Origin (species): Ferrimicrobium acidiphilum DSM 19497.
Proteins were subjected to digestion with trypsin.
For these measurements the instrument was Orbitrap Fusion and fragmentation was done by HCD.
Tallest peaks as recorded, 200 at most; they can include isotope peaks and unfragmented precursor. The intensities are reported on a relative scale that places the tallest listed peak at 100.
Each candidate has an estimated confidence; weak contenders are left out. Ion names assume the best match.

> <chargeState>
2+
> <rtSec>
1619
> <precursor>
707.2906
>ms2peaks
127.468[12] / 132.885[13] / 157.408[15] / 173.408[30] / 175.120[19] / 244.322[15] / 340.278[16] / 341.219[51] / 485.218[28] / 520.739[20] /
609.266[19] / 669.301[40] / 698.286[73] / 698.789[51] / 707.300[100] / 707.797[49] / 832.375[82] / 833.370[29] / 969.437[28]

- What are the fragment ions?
  175.120 -> y1 | 485.218 -> y7++ | 520.739 -> y8++ | 669.301 -> y5 | 698.286 -> prec-H2O++ | 698.789 -> prec-H2O++ iso1 | 707.300 -> prec++ | 707.797 -> prec++ iso1 | 832.375 -> y6 | 969.437 -> y7

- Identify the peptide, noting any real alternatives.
  EDEAHYYEAMR
Match confidence: firm, 99%
Other candidates: none

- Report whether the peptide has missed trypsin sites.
  Count: 0.